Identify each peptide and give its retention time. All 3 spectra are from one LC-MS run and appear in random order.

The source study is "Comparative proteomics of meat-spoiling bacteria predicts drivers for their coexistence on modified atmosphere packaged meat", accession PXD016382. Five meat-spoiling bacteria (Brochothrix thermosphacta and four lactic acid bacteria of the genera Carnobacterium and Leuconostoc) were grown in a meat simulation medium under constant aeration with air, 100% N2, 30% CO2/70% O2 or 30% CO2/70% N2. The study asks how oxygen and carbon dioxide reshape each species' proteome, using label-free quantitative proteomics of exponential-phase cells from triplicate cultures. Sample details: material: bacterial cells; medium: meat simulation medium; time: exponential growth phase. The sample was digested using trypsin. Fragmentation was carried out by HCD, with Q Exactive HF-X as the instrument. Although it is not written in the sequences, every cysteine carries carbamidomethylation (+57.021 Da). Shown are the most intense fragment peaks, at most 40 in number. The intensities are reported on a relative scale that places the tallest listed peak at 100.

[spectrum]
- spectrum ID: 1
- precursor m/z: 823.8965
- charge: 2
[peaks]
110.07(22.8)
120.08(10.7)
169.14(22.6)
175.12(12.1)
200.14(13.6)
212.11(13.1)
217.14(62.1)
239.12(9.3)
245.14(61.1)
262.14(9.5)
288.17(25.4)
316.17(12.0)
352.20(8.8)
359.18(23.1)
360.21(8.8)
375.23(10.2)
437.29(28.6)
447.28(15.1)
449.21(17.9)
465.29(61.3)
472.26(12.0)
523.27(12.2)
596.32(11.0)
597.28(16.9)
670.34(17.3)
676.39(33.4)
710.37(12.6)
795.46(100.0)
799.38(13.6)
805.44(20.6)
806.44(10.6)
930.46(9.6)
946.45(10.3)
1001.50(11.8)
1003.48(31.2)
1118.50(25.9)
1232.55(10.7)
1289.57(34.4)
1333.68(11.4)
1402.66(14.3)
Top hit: IMIGNN(deam)GFEFYNAR, probability 99%
Marked peaks:
* 120.08 = imm. F
* 175.12 = y1
* 217.14 = a2
* 245.14 = b2
* 360.21 = y3
* 523.27 = y4
* 670.34 = y5
* 799.38 = y6
* 946.45 = y7
* 1003.48 = y8
* 1118.50 = y9
* 1232.55 = y10
* 1289.57 = y11
* 1402.66 = y12
RT (min): 54.9

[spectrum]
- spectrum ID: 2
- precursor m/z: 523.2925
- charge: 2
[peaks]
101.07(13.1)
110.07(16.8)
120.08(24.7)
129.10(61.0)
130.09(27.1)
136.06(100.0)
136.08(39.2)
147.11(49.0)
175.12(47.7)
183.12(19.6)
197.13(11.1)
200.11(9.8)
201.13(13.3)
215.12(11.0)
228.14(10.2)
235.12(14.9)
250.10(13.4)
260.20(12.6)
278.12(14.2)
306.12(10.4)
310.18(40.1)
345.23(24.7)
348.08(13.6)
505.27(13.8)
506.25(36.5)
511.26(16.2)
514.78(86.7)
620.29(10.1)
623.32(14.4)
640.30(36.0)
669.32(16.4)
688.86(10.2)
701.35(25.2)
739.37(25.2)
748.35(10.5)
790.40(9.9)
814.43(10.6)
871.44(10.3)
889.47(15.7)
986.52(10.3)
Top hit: RVMANEIGR, probability 99%
Marked peaks:
* 175.12 = y1
* 215.12 = y2-17
* 345.23 = y3
* 514.78 = p-17^2+
* 701.35 = b6
* 790.40 = y7
* 814.43 = b7
* 889.47 = y8
RT (min): 27.5

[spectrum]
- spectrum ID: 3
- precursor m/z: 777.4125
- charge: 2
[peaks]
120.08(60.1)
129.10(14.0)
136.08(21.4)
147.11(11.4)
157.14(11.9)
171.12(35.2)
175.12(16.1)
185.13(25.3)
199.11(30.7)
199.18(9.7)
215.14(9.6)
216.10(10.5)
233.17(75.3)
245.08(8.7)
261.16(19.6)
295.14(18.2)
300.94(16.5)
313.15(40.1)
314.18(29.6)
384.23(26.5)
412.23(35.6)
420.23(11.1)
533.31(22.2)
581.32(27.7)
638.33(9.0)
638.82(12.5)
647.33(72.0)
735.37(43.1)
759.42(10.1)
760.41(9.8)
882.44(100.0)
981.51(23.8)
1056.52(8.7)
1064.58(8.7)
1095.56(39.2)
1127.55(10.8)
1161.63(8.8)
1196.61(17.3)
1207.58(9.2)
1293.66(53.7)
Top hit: FIPTNVFSDLSGTR, probability 99%
Marked peaks:
* 120.08 = imm. F
* 171.12 = int PT-28
* 175.12 = y1
* 199.11 = int PT
* 216.10 = int TN
* 233.17 = a2
* 261.16 = b2
* 295.14 = int PTN-18
* 313.15 = int PTN
* 412.23 = int PTNV
* 420.23 = y4
* 533.31 = y5
* 638.33 = y12-18^2+
* 638.82 = y12-17^2+
* 647.33 = y12^2+
* 735.37 = y7
* 882.44 = y8
* 981.51 = y9
* 1095.56 = y10
* 1196.61 = y11
* 1293.66 = y12
RT (min): 57.7